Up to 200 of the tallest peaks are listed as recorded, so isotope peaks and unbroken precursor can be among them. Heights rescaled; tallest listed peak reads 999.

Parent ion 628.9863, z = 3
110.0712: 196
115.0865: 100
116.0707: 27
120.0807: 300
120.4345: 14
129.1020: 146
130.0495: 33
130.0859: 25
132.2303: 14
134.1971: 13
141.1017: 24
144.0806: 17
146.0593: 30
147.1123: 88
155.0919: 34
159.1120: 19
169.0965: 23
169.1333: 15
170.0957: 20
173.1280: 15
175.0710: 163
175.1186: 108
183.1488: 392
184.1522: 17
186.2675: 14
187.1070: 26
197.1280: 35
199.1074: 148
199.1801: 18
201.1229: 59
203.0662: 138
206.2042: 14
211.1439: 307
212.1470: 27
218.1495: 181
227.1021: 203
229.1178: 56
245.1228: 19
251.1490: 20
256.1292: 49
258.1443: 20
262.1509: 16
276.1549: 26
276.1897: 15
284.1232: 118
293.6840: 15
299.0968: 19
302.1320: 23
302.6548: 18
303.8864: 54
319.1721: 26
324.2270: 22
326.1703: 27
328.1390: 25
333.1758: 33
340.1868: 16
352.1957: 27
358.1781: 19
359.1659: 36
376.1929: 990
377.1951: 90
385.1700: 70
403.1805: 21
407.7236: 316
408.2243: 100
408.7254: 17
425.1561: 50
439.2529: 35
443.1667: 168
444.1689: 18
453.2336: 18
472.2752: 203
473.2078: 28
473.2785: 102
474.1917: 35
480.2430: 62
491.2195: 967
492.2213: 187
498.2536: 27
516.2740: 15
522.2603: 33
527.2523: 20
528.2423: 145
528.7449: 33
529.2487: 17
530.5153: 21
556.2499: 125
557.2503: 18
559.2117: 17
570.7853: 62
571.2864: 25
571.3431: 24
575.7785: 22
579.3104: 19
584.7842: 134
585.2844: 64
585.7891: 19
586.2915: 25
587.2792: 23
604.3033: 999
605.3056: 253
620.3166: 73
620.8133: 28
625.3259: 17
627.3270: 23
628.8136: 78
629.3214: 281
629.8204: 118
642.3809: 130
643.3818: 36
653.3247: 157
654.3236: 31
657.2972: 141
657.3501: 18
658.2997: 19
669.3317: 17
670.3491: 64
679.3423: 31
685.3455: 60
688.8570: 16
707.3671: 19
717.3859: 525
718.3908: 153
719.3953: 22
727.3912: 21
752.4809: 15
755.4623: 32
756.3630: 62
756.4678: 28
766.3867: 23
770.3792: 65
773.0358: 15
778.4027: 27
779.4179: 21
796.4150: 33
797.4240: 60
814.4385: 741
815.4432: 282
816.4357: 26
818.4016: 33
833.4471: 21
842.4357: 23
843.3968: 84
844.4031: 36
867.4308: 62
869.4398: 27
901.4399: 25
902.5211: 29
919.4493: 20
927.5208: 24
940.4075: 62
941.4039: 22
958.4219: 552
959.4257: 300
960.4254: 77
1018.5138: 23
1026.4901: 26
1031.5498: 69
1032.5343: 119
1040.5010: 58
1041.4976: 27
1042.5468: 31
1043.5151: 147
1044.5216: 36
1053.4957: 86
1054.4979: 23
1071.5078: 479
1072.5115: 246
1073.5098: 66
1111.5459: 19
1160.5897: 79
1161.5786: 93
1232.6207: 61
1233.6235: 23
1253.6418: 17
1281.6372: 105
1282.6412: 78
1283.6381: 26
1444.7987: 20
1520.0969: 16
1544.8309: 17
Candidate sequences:
#1 DSVTLHW(+3.99)DLPLIDGGSR	0.90
Mods: oxidation to kynurenine on W7; Calculated monoisotopic mass: 1883.9377 Da; Precursor mass error: -0.4 ppm; Explained intensity: 70%; Bonds covered: 15 of 16; Organism: Homo sapiens
Peak identities: imm(H) at 110.0712, internal-SV-CO at 159.1120, internal-SV-H2O at 169.0965, internal-VT-CO at 173.1280, a2 at 175.0710, y1 at 175.1186, internal-LP-CO at 183.1488, internal-LP-CO 13C at 184.1522, internal-SV at 187.1070, internal-VT at 201.1229, b2 at 203.0662, internal-LP at 211.1439, internal-LP 13C at 212.1470, internal-DL at 229.1178, y2-NH3 at 245.1228, internal-LH at 251.1490, y2 at 262.1509, b3-H2O at 284.1232, b3 at 302.1320, y6++ at 302.6548, y3 at 319.1721, internal-LPL at 324.2270, internal-DLP at 326.1703, internal-HW(+3.99) at 328.1390, internal-TLH at 352.1957, y4-H2O at 358.1781, y4-NH3 at 359.1659, y4 at 376.1929, y4 13C at 377.1951, b4-H2O at 385.1700, b4 at 403.1805, y8++ at 407.7236, y8++ 13C at 408.2243, y8++ 13C2 at 408.7254, internal-DLPL at 439.2529, internal-HW(+3.99)D at 443.1667, internal-HW(+3.99)D 13C at 444.1689, y5-H2O at 473.2078, y5-NH3 at 474.1917, y5 at 491.2195, y5 13C at 492.2213, b5-H2O at 498.2536, b9-H2O++ at 527.2523, internal-LHW(+3.99)D at 556.2499, internal-LHW(+3.99)D 13C at 557.2503, b10-H2O++ at 575.7785, b10++ at 584.7842, b10++ 13C at 585.2844, b10++ 13C2 at 585.7891, b10++ 13C3 at 586.2915, y6-NH3 at 587.2792, y6 at 604.3033, y6 13C at 605.3056, a6 at 625.3259, b6 at 653.3247, b6 13C at 654.3236, y12++ at 685.3455, b12-H2O++ at 688.8570, y7 at 717.3859, y7 13C at 718.3908, y7 13C2 at 719.3953, y8 at 814.4385, y8 13C at 815.4432, b7 at 843.3968, b7 13C at 844.4031, y9 at 927.5208, b8-H2O at 940.4075, b8-H2O 13C at 941.4039, b8 at 958.4219, b8 13C at 959.4257, b8 13C2 at 960.4254, y10 at 1042.5468, a9 at 1043.5151, a9 13C at 1044.5216, b9-H2O at 1053.4957, b9-H2O 13C at 1054.4979, b9 at 1071.5078, b9 13C at 1072.5115, b9 13C2 at 1073.5098, y11 at 1232.6207, y11 13C at 1233.6235, a11 at 1253.6418, b11 at 1281.6372, b11 13C at 1282.6412, b11 13C2 at 1283.6381

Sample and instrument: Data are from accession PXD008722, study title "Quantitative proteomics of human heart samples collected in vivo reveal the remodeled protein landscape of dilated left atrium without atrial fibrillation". organism=Homo sapiens. The sample: material: right atrium biopsy; clinical group: mitral valve regurgitation; fraction: 2. The sample was digested using trypsin. Instrument and fragmentation method: Q Exactive, HCD.